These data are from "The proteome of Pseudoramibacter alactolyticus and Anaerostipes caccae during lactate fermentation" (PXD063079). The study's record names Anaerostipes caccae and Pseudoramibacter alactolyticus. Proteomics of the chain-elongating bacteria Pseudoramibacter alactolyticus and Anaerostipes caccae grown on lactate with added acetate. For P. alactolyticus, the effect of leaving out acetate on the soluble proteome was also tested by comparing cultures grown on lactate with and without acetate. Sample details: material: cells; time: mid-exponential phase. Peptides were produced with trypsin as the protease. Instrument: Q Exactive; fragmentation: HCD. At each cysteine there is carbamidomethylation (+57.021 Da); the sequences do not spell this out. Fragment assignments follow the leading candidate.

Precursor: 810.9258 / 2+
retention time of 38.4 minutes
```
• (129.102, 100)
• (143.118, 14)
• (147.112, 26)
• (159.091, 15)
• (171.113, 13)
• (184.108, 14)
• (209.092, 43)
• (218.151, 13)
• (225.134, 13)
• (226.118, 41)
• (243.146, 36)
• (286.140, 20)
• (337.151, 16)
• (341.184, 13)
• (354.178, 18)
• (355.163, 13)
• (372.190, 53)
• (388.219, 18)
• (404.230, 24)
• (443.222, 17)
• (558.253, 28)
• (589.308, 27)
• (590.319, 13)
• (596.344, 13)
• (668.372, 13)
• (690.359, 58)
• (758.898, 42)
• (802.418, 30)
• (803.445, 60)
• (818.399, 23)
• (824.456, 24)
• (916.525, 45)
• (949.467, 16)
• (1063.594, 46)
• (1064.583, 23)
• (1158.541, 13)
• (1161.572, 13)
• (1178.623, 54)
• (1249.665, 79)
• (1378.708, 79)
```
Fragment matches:
y1-H2O 129.102
y11 1249.665
y12 1378.708
y7 803.445
y6 690.359
y10 1178.623
b3 372.190
y9 1063.594
y8 916.525
b2-NH3 226.118
b2 243.146
precursor-NH3^2 802.418
b5 558.253
y5 589.308
y1 147.112
y3 404.230
b7 818.399
b3-H2O 354.178
b4 443.222
imm. W 159.091
b3-NH3 355.163
y2 218.151
b2-H2O 225.134
Peptide candidates:
1. NKEADFIITGQWAK - 99%
Modifications: none; Formula: C74H113N19O22; Calculated monoisotopic mass: 1619.8308 Da; Error: +3.9 ppm; Intensity explained: 74%; Bonds covered: 11 of 13; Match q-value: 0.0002; Protein: Phosphoserine aminotransferase (serC, B0MCE5); Precursor neutral mass: 1619.837 Da